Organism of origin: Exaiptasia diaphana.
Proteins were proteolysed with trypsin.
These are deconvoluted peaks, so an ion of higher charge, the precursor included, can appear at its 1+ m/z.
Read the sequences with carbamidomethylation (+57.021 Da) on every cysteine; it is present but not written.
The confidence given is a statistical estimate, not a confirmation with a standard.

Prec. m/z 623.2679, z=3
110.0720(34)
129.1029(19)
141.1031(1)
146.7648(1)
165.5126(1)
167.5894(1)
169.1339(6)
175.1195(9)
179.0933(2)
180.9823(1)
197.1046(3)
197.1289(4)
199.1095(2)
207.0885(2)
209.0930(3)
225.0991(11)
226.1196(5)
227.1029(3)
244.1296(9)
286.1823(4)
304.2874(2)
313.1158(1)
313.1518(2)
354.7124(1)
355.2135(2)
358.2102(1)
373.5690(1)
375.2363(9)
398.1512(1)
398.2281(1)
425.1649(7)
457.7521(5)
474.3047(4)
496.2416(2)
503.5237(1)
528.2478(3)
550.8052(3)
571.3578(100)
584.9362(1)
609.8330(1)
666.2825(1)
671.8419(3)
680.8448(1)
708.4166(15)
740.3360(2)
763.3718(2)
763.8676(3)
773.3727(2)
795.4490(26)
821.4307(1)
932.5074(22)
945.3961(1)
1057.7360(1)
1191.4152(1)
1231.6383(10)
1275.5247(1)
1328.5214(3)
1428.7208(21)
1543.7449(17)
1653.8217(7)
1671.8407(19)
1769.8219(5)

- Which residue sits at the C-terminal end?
  Arginine, written R.

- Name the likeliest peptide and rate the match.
  * KDS[+79.9663]QMS[+79.9663]VHSHPVLSR (confident)

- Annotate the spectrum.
  175.1195 → y(1)
375.2363 → y(3)
474.3047 → y(4)
571.3578 → y(5)
286.1823 → y(5) 2+
708.4166 → y(6)
354.7124 → y(6) 2+
795.4490 → y(7)
398.2281 → y(7) 2+
932.5074 → y(8)
244.1296 → b(2)
358.2102 → y(3)-NH3
457.7521 → y(8)-H2O 2+
550.8052 → y(10)-H3PO4 2+
1231.6383 → y(11)-H3PO4
226.1196 → b(2)-H2O
227.1029 → b(2)-NH3
313.1518 → b(3)-H3PO4
169.1339 → PV-CO internal
197.1046 → HS-CO internal
197.1289 → PV internal
207.0885 → HS-H2O internal
225.0991 → HS internal
110.0720 → Imm-H

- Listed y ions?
  y1, y3, y4, y5, y6, y7 and y8.

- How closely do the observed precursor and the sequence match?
  The deviation from the calculated m/z of 623.2689 is -1.6 ppm.

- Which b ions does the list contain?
  b2.

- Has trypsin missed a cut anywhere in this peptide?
  1 skipped, after K1.